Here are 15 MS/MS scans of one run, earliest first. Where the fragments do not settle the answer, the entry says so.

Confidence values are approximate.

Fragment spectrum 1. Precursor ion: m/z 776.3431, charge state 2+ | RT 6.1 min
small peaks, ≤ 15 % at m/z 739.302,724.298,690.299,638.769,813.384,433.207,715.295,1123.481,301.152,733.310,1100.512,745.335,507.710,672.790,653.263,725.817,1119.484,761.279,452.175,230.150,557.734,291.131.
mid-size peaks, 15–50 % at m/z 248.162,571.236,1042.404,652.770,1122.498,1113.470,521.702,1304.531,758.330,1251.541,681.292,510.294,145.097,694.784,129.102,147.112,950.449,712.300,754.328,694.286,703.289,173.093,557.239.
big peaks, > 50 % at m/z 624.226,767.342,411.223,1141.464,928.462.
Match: TAQEGDHGSHVYTK, carrying a sodium ion in place of a proton (+21.982 Da) at an undetermined site
Probability correct: 0.90
Species: Homo sapiens
Neutral mass: 1550.672 Da
Assigned peaks: y1-H2O = 129.10, a2 = 145.10, y1 = 147.11, b2 = 173.09, y2-H2O = 230.15, y2 = 248.16, b3 = 301.15, y3 = 411.22, b4 = 452.18, y4 = 510.29, b10++ = 521.70, b11++ = 571.24, b6 = 624.23, b12++ = 652.77, y12-H2O++ = 681.29, y12++ = 690.30, b13-H2O++ = 694.29, b13-NH3++ = 694.78, b13++ = 703.29, y13++ = 725.82, b7 = 761.28, p-H2O++ = 767.34, y8 = 928.46, b10 = 1042.40, y10 = 1100.51, a11 = 1113.47, b11 = 1141.46, y11 = 1251.54, b12 = 1304.53

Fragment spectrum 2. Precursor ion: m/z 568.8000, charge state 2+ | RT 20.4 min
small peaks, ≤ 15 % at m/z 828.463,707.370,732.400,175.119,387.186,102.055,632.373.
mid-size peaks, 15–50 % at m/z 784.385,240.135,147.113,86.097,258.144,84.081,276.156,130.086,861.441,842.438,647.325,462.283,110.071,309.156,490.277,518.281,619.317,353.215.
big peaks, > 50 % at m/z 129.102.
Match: LKQ(-nh3)HLEEEK
Probability correct: 0.70
Neutral mass: 1135.585 Da
Assigned peaks: imm. K-NH3 = 84.08, imm. L/I = 86.10, imm. E = 102.06, imm. H = 110.07, y1-H2O = 129.10, y1-NH3 = 130.09, y1 = 147.11, int KQ(-nh3) = 240.14, y2-H2O = 258.14, y2 = 276.16, b3 = 353.22, y3-H2O = 387.19, a4 = 462.28, b4 = 490.28, y5 = 647.33, b6 = 732.40, y6 = 784.39, b7 = 861.44

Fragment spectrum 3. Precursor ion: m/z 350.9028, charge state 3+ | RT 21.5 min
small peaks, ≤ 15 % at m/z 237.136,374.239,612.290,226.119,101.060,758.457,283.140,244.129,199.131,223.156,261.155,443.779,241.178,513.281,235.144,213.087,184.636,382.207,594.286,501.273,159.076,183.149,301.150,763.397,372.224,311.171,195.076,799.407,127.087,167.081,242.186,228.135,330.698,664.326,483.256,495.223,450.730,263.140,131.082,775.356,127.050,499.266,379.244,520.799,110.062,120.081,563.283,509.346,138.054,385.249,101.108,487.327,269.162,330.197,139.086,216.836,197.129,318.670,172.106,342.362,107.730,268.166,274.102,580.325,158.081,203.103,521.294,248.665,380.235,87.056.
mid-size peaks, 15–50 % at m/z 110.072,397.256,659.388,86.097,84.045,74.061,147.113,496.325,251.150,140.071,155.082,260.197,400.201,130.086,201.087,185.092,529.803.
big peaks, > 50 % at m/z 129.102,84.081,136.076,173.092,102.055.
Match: unassigned
Neutral mass: 1049.687 Da

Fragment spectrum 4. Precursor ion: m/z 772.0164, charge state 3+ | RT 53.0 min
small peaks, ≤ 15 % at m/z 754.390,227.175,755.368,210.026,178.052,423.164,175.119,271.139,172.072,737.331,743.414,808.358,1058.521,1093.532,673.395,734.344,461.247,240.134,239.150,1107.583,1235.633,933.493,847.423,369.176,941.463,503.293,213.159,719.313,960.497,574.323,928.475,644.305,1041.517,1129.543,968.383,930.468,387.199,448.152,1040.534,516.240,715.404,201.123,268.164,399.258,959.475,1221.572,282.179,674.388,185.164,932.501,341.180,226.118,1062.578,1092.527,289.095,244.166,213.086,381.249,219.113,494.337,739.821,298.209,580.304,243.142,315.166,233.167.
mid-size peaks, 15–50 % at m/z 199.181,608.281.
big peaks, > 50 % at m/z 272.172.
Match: LLATLC(cam)SAEVC(cam)QC(cam)AEGKC(triox)PR
Probability correct: 0.85
Chemical formula: C91H156N28O34S4
Precursor mass error: +2.3 ppm
Neutral mass: 2313.027 Da
Order taken from the database: L5-E9, V10-Q12, G16-K17
Assigned peaks: y1 = 175.12, a2 = 199.18, b2 = 227.18, y2 = 272.17, int C(cam)Q = 289.10, b3 = 298.21, int EGK = 315.17, b4-H2O = 381.25, b4 = 399.26, y3 = 423.16, b5-H2O = 494.34, y5 = 608.28, y6-H2O = 719.31, y6 = 737.33, y7 = 808.36, b9-H2O = 941.46, b9 = 959.48, y8 = 968.38, b10-H2O = 1040.53

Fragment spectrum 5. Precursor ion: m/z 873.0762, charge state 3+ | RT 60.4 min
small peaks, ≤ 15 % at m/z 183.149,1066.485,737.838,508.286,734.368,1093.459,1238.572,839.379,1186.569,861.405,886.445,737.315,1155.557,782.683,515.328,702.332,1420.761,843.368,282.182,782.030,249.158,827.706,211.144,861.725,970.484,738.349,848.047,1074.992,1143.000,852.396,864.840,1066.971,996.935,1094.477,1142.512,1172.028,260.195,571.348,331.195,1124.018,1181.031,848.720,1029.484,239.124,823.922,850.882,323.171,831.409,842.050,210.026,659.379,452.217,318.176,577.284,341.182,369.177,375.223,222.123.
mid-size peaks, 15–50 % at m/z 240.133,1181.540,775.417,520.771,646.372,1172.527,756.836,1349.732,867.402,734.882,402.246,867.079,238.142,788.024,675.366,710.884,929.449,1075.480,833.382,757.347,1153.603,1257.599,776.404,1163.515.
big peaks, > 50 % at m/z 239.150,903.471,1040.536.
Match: QKPDGVFQEDAPVIHQEMIGGLR and an iron(III) ion in place of three protons (+52.911 Da), position not fixed by the fragments
Probability correct: 0.90
Species: Homo sapiens
Neutral mass: 2616.207 Da
Assigned peaks: b2-H2O = 239.15, b2-NH3 = 240.13, int KPD = 341.18, int PDGV = 369.18, y4 = 402.25, b4-NH3 = 452.22, y5 = 515.33, y9++ = 520.77, y6 = 646.37, y12++ = 675.37, y13++ = 710.88, y7 = 775.42, y15-NH3++ = 850.88, p-H2O+++ = 867.08, p-NH3+++ = 867.40, y8-NH3 = 886.45, y8 = 903.47, y17++ = 996.94, b9 = 1029.48, y9 = 1040.54, y19-NH3++ = 1066.49, y19++ = 1074.99, y10 = 1153.60, y21-H2O++ = 1172.03, y21-NH3++ = 1172.53, y21++ = 1181.03, y12 = 1349.73, y13 = 1420.76

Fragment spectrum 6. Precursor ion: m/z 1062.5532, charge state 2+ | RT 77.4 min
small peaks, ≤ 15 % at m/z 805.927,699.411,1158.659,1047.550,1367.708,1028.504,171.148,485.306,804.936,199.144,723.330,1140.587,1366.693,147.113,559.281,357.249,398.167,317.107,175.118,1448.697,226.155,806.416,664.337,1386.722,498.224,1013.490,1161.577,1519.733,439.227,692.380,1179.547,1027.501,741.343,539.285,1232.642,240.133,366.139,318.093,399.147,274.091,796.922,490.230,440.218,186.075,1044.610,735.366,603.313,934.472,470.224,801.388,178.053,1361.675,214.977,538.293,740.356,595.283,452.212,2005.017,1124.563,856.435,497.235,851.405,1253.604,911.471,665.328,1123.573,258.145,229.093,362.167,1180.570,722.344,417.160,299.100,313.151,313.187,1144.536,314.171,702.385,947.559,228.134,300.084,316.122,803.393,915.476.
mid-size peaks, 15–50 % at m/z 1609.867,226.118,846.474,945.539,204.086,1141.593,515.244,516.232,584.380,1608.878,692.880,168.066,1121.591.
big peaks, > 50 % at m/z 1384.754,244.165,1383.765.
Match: VVN(deam)NSPQPQ(deam)NVVFDVQIPK
Probability correct: 0.45
Other possibilities: VVN(deam)N(deam)SPQPQNVVFDVQIPK 0.20; VVNN(deam)SPQPQ(deam)NVVFDVQIPK 0.15; VVN(deam)NSPQ(deam)PQNVVFDVQIPK 0.10
Too few site-determining ions to place the modification firmly.
Species: Homo sapiens
Neutral mass: 2123.092 Da
Assigned peaks, taking the likeliest candidate: y1 = 147.11, a2 = 171.15, b2 = 199.14, int PQ = 226.12, y2-H2O = 226.16, int VQ = 228.13, y2 = 244.17, int SPQ = 313.15, int NVV = 313.19, b3 = 314.17, y3 = 357.25, int PQ(deam)NV = 440.22, int PQPQ(deam) = 452.21, y4 = 485.31, int FDVQ = 490.23, b5-H2O = 497.24, b5-NH3 = 498.22, b5 = 515.24, int PQ(deam)NVV = 539.29, y5 = 584.38, b6-NH3 = 595.28, int PQPQ(deam)NV = 665.33, y12++ = 692.88, y6 = 699.41, b7-H2O = 722.34, b7-NH3 = 723.33, b7 = 740.36, y14-NH3++ = 796.92, y7 = 846.47, y8 = 945.54, y9 = 1044.61, y10 = 1158.66, b11 = 1179.55, y12-NH3 = 1367.71, y12 = 1384.75, y14 = 1609.87

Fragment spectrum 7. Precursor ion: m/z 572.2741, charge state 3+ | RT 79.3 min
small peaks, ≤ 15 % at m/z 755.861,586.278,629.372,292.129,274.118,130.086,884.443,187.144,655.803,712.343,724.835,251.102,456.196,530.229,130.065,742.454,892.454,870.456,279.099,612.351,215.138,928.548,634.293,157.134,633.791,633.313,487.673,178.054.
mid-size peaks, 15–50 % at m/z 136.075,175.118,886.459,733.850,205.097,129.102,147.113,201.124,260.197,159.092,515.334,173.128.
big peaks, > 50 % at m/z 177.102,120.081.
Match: GFSLDEATNLNGGLLR and a calcium ion in place of two protons (+37.947 Da), position not fixed by the fragments
Probability correct: 0.40
Neutral mass: 1713.800 Da
Assigned peaks: imm. F = 120.08, int SL-CO = 173.13, y1 = 175.12, a2 = 177.10, int SL = 201.12, b2 = 205.10, b3-H2O = 274.12, b3 = 292.13, y5 = 515.33, y6-NH3 = 612.35, y6 = 629.37, y12++ = 655.80, y13++ = 712.34, y7 = 742.45, y14++ = 755.86

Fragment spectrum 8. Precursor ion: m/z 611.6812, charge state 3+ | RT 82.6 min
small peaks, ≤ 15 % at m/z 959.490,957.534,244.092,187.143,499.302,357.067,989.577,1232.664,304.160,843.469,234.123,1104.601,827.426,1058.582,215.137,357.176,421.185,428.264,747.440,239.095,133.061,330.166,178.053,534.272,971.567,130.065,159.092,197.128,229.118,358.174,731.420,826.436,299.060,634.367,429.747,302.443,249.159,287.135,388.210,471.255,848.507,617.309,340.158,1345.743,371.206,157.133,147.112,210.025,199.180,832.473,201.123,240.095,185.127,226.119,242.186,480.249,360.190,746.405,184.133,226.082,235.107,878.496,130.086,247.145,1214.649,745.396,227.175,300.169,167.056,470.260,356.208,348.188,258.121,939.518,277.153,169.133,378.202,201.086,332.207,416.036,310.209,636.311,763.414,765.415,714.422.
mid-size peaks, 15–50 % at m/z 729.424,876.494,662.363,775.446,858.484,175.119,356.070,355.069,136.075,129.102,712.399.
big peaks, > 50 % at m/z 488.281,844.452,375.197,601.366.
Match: KLWAYLTIN(deam)QLLAER
Probability correct: 0.99
Chemical formula: C86H137N21O23
Precursor mass error: +1.2 ppm
Species: Homo sapiens
Neutral mass: 1832.022 Da
Order taken from the database: K1-L2
Assigned peaks: imm. Y = 136.08, int LA-CO = 157.13, imm. W = 159.09, y1 = 175.12, int LA = 185.13, int LT-CO = 187.14, int LT-H2O = 197.13, int LL-CO = 199.18, int AE = 201.09, int IN(deam)-CO = 201.12, int LT = 215.14, int LL = 227.18, int IN(deam) = 229.12, int AY = 235.11, b2 = 242.19, int N(deam)Q = 244.09, int YL-CO = 249.16, int WA = 258.12, int YL = 277.15, y2-NH3 = 287.14, int LW = 300.17, y2 = 304.16, int TIN(deam) = 330.17, int AYL = 348.19, y6-H2O++ = 356.21, int IN(deam)Q = 357.18, y3-NH3 = 358.17, int YLT-H2O = 360.19, int LWA = 371.21, y3 = 375.20, int YLT = 378.20, int WAY = 421.19, b3 = 428.26, b7-H2O++ = 429.75, y8-H2O++ = 470.26, y4-NH3 = 471.26, y4 = 488.28, b4 = 499.30, int LWAY = 534.27, y5 = 601.37, a5 = 634.37, b5 = 662.36, y6-NH3 = 712.40, y6 = 729.42, b6 = 775.45, y7-H2O = 826.44, y7-NH3 = 827.43, y7 = 844.45, b7-H2O = 858.48, b7 = 876.49, y8-H2O = 939.52, y8 = 957.53, b8-H2O = 971.57, b8 = 989.58, y9 = 1058.58, b9 = 1104.60, b10-H2O = 1214.65, b10 = 1232.66, b11 = 1345.74

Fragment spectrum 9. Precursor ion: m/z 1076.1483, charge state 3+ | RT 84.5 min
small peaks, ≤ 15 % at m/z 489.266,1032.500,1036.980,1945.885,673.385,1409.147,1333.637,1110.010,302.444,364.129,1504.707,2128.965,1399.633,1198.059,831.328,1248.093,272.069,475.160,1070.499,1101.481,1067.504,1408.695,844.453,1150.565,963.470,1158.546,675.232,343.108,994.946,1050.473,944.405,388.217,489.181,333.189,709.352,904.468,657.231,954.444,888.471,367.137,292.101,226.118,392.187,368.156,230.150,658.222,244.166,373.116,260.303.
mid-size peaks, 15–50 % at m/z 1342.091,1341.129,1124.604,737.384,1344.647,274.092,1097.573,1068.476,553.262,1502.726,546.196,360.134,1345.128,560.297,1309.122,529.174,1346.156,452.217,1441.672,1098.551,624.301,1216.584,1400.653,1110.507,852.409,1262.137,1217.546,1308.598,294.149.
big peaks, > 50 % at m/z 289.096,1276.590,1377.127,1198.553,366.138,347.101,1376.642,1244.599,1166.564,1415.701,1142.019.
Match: GEC(cam)QAEGVLFFQGDREWFW(diox)DLATGTM(ox)K
Probability correct: 0.85
Chemical formula: C143H204N36O46S2
Precursor mass error: +1.8 ppm
Species: Homo sapiens
Neutral mass: 3225.423 Da
Order taken from the database: G1-C3, Q12-W17, G24-T25, M26-K27
Assigned peaks: y2-CH4SO = 230.15, y2 = 294.15, b3 = 347.10, int C(cam)QA = 360.13, y4-CH4SO = 388.22, y4 = 452.22, b4 = 475.16, y5-CH4SO = 489.27, b5-NH3 = 529.17, b5 = 546.20, y5 = 553.26, y6 = 624.30, b6-H2O = 657.23, b6-NH3 = 658.22, y7-CH4SO = 673.39, b6 = 675.23, y7 = 737.38, b8 = 831.33, y8 = 852.41, b9 = 944.41, y16++ = 994.95, y17++ = 1068.48, y9 = 1070.50, y18-CH4SO++ = 1110.01, y18-CH4SO++ 13C = 1110.51, y18++ = 1142.02, y19++ = 1198.55, y10 = 1217.55, y21-CH4SO++ = 1244.60, y20++ = 1248.09, y21++ = 1276.59, y22-CH4SO++ = 1309.12, y22++ = 1341.13, y23++ = 1376.64

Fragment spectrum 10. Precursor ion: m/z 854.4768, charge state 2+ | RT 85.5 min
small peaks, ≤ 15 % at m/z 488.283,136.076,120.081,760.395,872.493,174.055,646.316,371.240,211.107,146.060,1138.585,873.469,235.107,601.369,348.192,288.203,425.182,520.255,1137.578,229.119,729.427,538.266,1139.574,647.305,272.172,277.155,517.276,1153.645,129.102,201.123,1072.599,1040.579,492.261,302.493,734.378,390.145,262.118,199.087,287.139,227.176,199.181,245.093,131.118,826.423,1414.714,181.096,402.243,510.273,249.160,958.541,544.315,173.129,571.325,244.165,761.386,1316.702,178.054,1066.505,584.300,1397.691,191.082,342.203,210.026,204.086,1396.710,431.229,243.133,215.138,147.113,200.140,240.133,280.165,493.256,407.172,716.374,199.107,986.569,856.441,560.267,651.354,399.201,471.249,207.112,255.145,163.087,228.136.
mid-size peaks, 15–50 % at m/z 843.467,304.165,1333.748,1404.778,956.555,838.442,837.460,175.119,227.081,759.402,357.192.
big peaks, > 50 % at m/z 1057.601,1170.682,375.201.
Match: LW(kyn)AYLTINQLLAER
Probability correct: 0.90
Chemical formula: C79H126N20O22
Precursor mass error: +2.0 ppm
Species: Homo sapiens
Neutral mass: 1706.939 Da
Order taken from the database: L1-W2
Assigned peaks: imm. Y = 136.08, y1 = 175.12, int LL-CO = 199.18, int IN-CO = 200.14, int AY-CO = 207.11, int LT = 215.14, int LL = 227.18, int IN = 228.14, int AY = 235.11, int YL-CO = 249.16, int W(kyn)A = 262.12, int YL = 277.16, y2-NH3 = 287.14, b2 = 304.17, int AYL = 348.19, b3-H2O = 357.19, b3 = 375.20, int W(kyn)AY = 425.18, y4-NH3 = 471.25, y4 = 488.28, a4 = 510.27, b4-H2O = 520.26, b4 = 538.27, y5 = 601.37, b5 = 651.35, y6 = 729.43, b6-H2O = 734.38, y7 = 843.47, y8 = 956.56, y9-NH3 = 1040.58, y9 = 1057.60, y10-NH3 = 1153.65, y10 = 1170.68, b11 = 1333.75, b12 = 1404.78

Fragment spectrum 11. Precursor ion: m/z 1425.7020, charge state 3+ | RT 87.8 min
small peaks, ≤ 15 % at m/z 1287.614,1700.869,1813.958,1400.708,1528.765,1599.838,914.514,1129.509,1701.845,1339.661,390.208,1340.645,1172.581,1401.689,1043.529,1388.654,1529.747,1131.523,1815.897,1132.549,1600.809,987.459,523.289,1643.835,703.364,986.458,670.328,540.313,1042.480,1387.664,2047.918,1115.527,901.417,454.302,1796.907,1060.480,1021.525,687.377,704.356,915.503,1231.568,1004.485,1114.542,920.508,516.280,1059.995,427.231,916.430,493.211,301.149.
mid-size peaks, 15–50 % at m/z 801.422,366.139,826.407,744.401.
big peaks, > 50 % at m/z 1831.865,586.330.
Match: QGQIIYN(deam)WQGAQSTQDEVAASAILTAQLDEELGGTPVQSR at M+1
Probability correct: 0.85
Chemical formula: C183H289N51O67
Species: Homo sapiens
Neutral mass: 4274.084 Da (M+1 peak)
Order taken from the database: Q1-I4, N7-W8, G10-Q12, S13-V18, A19-I23, T25-A26, P36-V37, Q38-R40
Assigned peaks: int TAQ = 301.15, y3 = 390.21, b4 = 427.23, b5-NH3 = 523.29, b5 = 540.31, y5 = 586.33, y6 = 687.38, b6 = 703.36, y7 = 744.40, y8 = 801.42, y9 = 914.51, b8-H2O = 986.46, b8-NH3 = 987.46, b8 = 1004.49, y10 = 1043.53, b9-H2O = 1114.54, b9-NH3 = 1115.53, b9 = 1132.55, y11 = 1172.58, y12 = 1287.61, b12 = 1388.65, y13 = 1400.71, y14 = 1528.77, y16 = 1700.87, y17-NH3 = 1796.91, y17 = 1813.96, b18 = 2047.92

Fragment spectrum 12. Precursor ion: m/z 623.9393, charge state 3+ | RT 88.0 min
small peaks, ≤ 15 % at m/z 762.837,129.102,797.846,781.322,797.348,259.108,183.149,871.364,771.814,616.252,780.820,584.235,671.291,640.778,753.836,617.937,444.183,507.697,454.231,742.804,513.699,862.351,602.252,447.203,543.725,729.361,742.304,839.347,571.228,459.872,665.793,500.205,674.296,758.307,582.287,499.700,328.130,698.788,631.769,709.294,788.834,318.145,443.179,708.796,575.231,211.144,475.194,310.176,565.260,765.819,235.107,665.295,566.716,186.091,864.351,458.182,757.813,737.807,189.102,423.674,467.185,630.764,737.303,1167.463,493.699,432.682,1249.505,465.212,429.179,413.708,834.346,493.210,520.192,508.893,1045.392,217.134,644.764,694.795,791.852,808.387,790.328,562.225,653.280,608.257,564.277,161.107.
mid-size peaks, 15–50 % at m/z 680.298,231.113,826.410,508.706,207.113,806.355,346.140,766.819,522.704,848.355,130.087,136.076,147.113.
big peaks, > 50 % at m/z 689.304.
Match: QTDC(cam)ERNIQC(cam)VTC(cam)GK at M+1
Probability correct: 0.40
Neutral mass: 1868.796 Da (M+1 peak)
Assigned peaks: y1-H2O = 129.10, y1-NH3 = 130.09, y1 = 147.11, y4-H2O = 447.20, y4 = 465.21, y12+++ = 508.89, y5 = 564.28, p-NH3+++ = 617.94, b10-NH3++ = 644.76, b10++ = 653.28, y12-H2O++ = 753.84, y12++ = 762.84, b6 = 790.33, y7-H2O = 834.35, y14-NH3++ = 862.35

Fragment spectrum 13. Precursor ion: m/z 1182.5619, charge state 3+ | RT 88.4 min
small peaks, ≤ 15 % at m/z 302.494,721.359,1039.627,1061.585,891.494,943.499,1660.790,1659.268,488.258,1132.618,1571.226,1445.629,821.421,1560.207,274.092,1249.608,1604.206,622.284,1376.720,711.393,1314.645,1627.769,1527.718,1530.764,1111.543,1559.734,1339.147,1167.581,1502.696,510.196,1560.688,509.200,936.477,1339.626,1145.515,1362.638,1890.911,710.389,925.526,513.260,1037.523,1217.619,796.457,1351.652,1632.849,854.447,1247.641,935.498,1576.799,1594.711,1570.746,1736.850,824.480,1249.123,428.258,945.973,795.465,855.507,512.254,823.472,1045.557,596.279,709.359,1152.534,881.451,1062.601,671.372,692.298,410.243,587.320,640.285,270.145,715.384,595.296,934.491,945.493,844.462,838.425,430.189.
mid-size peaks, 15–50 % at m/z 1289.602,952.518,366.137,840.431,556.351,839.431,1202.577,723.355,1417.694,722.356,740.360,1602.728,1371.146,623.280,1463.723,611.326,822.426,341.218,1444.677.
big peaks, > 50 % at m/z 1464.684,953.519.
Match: VQLSNDFDEYIM(ox)AIEQ(deam)TIKSGSDEVQVGQQR at M+1
Probability correct: 0.90
Chemical formula: C150H238N40O57S
Species: Homo sapiens
Neutral mass: 3544.664 Da (M+1 peak)
Order taken from the database: V1-Q2, N5-D6, D8-E9, I11-M12, A13-T17, G21-D23, E24-V25, G28-R31
Assigned peaks: b3 = 341.22, b4-H2O = 410.24, b4 = 428.26, int LSND = 430.19, y4 = 488.26, y5 = 587.32, b6-NH3 = 640.29, y13++ = 709.36, y6 = 715.38, y8 = 943.50, y19++ = 1037.52, y21++ = 1167.58, y11 = 1202.58, y22++ = 1249.12, y12 = 1289.60, y24-CH4SO++ = 1339.15, y24-NH3++ = 1362.64, y24++ = 1371.15, y13 = 1417.69, y25++ = 1444.68, y14 = 1530.76, y28++ = 1602.73, y29++ = 1659.27

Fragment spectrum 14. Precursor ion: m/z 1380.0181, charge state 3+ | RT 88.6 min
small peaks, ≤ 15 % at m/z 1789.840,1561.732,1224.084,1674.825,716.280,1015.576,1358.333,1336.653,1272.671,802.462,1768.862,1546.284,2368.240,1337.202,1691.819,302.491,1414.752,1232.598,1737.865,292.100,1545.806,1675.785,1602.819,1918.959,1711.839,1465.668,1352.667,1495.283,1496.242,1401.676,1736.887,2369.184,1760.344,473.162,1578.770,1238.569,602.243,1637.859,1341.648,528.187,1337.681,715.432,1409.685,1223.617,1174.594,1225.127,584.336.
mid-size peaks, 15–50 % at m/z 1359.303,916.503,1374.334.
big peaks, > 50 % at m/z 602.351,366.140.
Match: N(deam)NNEKDM(ox)ALTAFVLISLQEAKDIC(cam)EEQVNSLPGSITK at M+1
Probability correct: 0.85
Chemical formula: C176H290N46O64S2
Species: Homo sapiens
Neutral mass: 4137.032 Da (M+1 peak)
Order taken from the database: N1-E4, A8-L9, A11-V13, S16-K21, C24-E25, E26-Q27, P32-K37
Assigned peaks: b4 = 473.16, y6-H2O = 584.34, y6 = 602.35, y7 = 715.43, b6 = 716.28, y8 = 802.46, y9 = 916.50, y10 = 1015.58, b21++ = 1174.59, y22++ = 1223.62, y12 = 1272.67, b13 = 1465.67, y27++ = 1495.28, y28++ = 1545.81, y14 = 1561.73, b14 = 1578.77, y30++ = 1637.86, y15 = 1674.83, b15 = 1691.82, b30++ = 1711.84, y32-CH4SO++ = 1736.89, y32++ = 1768.86, y16 = 1789.84

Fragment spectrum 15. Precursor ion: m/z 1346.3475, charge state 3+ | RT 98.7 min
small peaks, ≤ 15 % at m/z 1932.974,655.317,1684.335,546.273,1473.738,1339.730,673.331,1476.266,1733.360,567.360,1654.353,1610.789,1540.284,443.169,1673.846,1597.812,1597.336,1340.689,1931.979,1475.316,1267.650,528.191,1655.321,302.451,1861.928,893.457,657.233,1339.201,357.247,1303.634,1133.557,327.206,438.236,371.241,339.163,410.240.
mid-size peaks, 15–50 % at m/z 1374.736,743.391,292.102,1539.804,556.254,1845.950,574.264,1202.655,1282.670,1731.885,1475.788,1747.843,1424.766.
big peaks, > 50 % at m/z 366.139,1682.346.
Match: SMQGGLVGNDETVALTAFVTIALHHGLAVFQDEGAEPLK at M+1
Probability correct: 0.35
Other possibilities: SMQGGLVGN(deam)DETVALTAFVTIALHHGLAVFQDEGAEPLK 0.15
The 1 Da shift has two readings: isotope or deamidation.
Neutral mass: 4036.021 Da (M+1 peak)
Assigned peaks, taking the likeliest candidate: y3 = 357.25, b5-H2O = 443.17, b6-H2O = 556.25, b6 = 574.26, b7-H2O = 655.32, b7 = 673.33, y7 = 743.39, y10 = 1133.56, y24++ = 1282.67, y12 = 1303.63, y25++ = 1339.20, y26++ = 1374.74, y14 = 1473.74, y15 = 1610.79, y32-NH3++ = 1673.85, y32++ = 1682.35, y33++ = 1731.89, y16 = 1747.84, y18 = 1931.98, y18 13C = 1932.97

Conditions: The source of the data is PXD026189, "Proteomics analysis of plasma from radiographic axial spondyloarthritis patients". The biological source of the sample is Homo sapiens. Recorded for this sample: material: depleted plasma; time: baseline; treatment: none (pre-treatment); clinical group: axial spondyloarthritis, non-responder. Peptides were produced with trypsin as the protease. What were the spectra measured on? Q Exactive HF.